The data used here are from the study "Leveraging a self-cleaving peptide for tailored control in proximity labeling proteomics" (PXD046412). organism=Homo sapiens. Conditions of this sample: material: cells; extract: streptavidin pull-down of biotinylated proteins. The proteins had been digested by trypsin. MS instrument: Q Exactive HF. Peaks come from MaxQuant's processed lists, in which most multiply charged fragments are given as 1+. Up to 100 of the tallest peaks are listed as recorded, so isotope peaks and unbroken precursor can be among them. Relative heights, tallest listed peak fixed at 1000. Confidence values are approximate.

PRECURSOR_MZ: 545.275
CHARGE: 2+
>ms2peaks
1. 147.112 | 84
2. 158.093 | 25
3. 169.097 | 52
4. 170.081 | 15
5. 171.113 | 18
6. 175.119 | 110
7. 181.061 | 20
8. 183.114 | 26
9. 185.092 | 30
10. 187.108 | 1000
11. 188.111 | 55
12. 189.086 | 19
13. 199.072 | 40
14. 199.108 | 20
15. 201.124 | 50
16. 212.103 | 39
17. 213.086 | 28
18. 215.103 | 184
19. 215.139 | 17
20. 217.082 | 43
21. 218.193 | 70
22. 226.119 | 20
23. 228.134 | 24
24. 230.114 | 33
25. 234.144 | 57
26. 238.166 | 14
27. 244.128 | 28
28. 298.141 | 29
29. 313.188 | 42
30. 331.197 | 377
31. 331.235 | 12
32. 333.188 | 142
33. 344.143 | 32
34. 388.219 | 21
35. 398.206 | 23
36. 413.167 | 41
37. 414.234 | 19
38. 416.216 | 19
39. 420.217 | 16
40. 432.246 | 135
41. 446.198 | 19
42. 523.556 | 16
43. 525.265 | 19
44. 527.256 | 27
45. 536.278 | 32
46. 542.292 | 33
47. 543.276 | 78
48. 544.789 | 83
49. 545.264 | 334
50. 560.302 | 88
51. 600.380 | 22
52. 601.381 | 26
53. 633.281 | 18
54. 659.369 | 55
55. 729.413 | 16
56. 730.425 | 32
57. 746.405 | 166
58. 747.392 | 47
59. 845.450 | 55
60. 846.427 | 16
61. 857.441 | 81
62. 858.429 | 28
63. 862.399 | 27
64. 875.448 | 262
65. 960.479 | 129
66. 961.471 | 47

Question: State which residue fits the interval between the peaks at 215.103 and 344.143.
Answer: The gap equals 129.040 and corresponds to glutamate (E), which has a residue mass of 129.043.

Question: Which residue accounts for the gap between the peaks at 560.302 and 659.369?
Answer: That is a gap of 99.067, so it matches valine (V) (residue mass 99.068).

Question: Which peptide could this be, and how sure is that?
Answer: DVESVQTPSK
Chance of being right: 0.99

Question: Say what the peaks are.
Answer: 147.112 -> y_1+, 171.113 -> internal-TP-CO, 185.092 -> internal-PS, 187.108 -> a_2+, 188.111 -> a_2+ isotope, 189.086 -> internal-ES-CO, 199.072 -> internal-ES-H2O, 199.108 -> internal-TP, 212.103 -> internal-QT-H2O, 215.103 -> b_2+, 217.082 -> internal-ES, 228.134 -> internal-VQ, 230.114 -> internal-QT, 234.144 -> y_2+, 313.188 -> y_3-H2O+, 331.197 -> y_3+, 344.143 -> b_3+, 413.167 -> b_4-H2O+, 414.234 -> y_4-H2O+, 416.216 -> internal-SVQT, 432.246 -> y_4+, 542.292 -> y_5-H2O+, 543.276 -> y_5-NH3+, 560.302 -> y_5+, 659.369 -> y_6+, 746.405 -> y_7+, 857.441 -> y_8-H2O+, 858.429 -> y_8-NH3+, 875.448 -> y_8+

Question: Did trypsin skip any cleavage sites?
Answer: No site was missed.

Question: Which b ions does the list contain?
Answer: b2 and b3.

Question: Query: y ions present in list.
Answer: y1, y2, y3, y4, y5, y6, y7 and y8.